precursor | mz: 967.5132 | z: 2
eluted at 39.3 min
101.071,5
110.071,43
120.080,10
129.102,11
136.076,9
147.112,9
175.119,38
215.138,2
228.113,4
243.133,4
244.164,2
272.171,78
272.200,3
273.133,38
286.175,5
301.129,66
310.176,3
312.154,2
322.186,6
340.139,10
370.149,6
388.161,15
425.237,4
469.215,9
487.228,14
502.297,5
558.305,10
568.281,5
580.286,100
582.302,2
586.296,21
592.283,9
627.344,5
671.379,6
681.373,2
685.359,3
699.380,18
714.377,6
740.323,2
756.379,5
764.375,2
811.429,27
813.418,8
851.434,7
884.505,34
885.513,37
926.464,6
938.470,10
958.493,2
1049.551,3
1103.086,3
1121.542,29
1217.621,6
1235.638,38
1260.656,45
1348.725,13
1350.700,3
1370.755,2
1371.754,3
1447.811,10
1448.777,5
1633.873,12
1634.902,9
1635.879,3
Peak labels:
  147.11 y1
  310.18 y2
  627.34 y5
  714.38 y6
  851.43 y7
  938.47 y8
  1235.64 y11
  1348.73 y12
  1447.81 y13
  1633.87 y15
  301.13 b2
  388.16 b3
  487.23 b4
  586.30 b5
  699.38 b6
  756.38 b14 2+
  129.10 y1-H2O
  1121.54 y10-NH3
  1217.62 y11-H2O
  370.15 b3-H2O
  469.22 b4-H2O
  568.28 b5-H2O
  681.37 b6-H2O
  273.13 a2
  558.31 a5
  958.49 precursor-H2O 2+
  286.18 int(SVV)
  110.07 H immonium
  120.08 F immonium
  136.08 Y immonium
Candidates:
1. HYSVVLPTVSHSGFLYK [secure, 99%]
Mods: none | Monoisotopic mass: 1933.0098 Da | Precursor mass error: +1.1 ppm | Bonds covered: 12 of 16 | Protein's organism: Homo sapiens | Residues whose order the peaks leave open: H1-Y2, P7-V9, G13-F14

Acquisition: The biological material was derived from Homo sapiens. Recorded for this sample: run type: fraction series; strain: HCCLM3; material: cells; health: hepatocellular carcinoma; method: Q Exactive, data-dependent LC-MS/MS. Fragmentation by HCD.